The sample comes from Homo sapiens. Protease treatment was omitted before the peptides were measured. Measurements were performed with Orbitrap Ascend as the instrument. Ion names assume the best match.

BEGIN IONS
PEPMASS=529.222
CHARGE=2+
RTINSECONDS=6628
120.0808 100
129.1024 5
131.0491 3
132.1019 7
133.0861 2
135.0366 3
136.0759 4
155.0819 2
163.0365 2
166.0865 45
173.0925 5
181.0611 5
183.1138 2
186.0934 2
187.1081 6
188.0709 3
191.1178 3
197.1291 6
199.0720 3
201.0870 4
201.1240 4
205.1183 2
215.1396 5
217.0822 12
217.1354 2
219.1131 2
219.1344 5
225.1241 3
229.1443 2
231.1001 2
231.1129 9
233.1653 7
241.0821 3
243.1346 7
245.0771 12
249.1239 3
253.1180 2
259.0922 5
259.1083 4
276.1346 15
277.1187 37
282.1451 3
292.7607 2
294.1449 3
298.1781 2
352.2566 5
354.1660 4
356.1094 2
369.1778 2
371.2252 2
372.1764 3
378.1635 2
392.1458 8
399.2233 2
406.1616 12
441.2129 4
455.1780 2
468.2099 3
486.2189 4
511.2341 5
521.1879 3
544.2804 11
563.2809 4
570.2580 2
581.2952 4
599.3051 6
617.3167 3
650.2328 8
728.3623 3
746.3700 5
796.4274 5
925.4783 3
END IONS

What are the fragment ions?
166.0865: y1, 245.0771: b2, 392.1458: b3, 521.1879: b4, 650.2328: b5, 277.1187: y2-H2O, 217.0822: a2, 215.1396: int. EL-CO, 225.1241: int. EL-H2O, 231.1001: int. EE-CO, 241.0821: int. EE-H2O, 243.1346: int. EL, 259.0922: int. EE, 354.1660: int. EEL-H2O, 372.1764: int. EEL, 406.1616: int. EFE, 120.0808: imm. F

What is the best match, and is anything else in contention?
  DEFEELEF: strong, 90%

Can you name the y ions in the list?
y1.

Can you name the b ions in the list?
b2, b3, b4 and b5.

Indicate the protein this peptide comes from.
Acidic leucine-rich nuclear phosphoprotein 32 family member A (ANP32A, P39687), residues 39 to 46; it is shared, with other genes numbering 1.